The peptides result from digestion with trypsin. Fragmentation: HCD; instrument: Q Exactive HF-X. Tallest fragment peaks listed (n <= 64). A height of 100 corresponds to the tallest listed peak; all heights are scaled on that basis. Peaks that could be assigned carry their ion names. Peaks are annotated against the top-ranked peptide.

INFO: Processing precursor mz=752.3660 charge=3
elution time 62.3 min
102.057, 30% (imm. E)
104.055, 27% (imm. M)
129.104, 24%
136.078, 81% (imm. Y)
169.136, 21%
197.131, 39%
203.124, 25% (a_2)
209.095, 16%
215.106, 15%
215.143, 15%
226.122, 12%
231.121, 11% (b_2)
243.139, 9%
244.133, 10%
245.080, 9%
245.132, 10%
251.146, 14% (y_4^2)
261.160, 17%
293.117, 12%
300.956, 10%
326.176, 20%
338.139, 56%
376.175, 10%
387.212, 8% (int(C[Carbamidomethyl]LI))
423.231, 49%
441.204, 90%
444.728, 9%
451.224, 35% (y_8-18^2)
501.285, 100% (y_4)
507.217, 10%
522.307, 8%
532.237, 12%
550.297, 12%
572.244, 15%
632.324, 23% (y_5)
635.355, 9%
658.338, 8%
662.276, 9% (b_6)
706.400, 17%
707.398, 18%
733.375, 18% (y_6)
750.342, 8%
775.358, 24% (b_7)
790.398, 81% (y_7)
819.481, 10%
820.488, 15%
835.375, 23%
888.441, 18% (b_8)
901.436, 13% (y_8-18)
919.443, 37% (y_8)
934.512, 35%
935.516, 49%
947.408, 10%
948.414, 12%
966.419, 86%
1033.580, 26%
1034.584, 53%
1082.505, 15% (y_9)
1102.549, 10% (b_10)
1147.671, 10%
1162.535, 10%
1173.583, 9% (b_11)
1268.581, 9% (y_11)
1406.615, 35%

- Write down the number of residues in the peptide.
  A total of 20 residues.

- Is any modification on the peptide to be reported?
  Yes, as follows: carbamidomethylation on C6.

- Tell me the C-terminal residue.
  R, that is, arginine.

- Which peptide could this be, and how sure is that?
  MVDGVC[Carbamidomethyl]LIVDAYEGTMPQTR (0.99)
Likely also present: EPEIVDLANFLNK, 2+, precursor 751.41. Ions: y_2 261.160, y_6 706.400, y_7 819.481, y_8 934.512, y_9 1033.580